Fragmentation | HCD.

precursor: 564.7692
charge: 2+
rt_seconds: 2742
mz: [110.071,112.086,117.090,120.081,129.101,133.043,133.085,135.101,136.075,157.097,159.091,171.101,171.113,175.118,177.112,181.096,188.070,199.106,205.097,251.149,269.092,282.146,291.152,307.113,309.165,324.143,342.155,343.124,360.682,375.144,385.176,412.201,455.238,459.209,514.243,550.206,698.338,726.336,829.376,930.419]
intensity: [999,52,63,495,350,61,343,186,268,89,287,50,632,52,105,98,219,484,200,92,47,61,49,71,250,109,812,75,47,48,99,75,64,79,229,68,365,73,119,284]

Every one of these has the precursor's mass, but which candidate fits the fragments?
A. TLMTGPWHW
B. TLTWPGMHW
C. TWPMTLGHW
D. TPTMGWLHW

D, that is, TPTMGWLHW.

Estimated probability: 99%
Ions assigned: y1 +W = 205.097, y2 +H = 342.155, y3 +L = 455.238, y5 +GW = 698.338, y6 +M = 829.376, y7 +T = 930.419, y8(2+) +P = 514.243, b2 +TP = 199.106, y2-H2O = 324.143, b2-H2O = 181.096, b3-H2O = 282.146, a2 = 171.113, internal-LH = 251.149, internal-MGW = 375.144, immonium H = 110.071, immonium W = 159.091